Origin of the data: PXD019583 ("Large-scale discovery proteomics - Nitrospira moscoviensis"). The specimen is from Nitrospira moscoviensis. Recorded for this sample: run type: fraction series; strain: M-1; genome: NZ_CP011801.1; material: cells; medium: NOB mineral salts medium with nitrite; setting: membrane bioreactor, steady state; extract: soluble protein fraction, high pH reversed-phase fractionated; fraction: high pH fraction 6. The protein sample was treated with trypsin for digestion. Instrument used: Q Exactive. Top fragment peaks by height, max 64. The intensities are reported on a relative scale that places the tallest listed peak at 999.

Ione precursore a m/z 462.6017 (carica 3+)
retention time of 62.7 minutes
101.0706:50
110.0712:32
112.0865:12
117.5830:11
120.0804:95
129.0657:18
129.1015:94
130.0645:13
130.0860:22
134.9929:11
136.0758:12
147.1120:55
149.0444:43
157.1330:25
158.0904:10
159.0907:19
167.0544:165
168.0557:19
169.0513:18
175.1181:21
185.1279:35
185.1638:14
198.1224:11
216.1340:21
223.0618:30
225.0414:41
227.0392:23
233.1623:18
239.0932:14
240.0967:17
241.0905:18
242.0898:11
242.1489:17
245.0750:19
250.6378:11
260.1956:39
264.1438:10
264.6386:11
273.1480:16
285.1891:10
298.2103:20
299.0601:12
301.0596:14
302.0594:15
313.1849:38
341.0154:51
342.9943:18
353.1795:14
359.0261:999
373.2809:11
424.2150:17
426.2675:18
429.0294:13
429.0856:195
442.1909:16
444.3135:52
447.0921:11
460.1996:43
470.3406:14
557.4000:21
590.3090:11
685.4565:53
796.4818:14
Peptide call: SKDELQGAIALLK, 90%
Modifications: none
Theoretical neutral mass: 1384.7926 Da
From protein: Nucleotide-binding protein NITMOv2_0611 (NITMOv2_0611, A0A0K2G8W6)
Residues: 139-151
Matched peaks: 101.0706 [Q immonium] | 129.1015 [y1-H2O] | 130.0860 [y1-NH3] | 147.1120 [y1] | 198.1224 [b2-H2O] | 216.1340 [b2] | 260.1956 [y2] | 373.2809 [y3] | 442.1909 [b4-H2O] | 444.3135 [y4] | 460.1996 [b4] | 557.4000 [y5] | 685.4565 [y7] | 796.4818 [y8-NH3]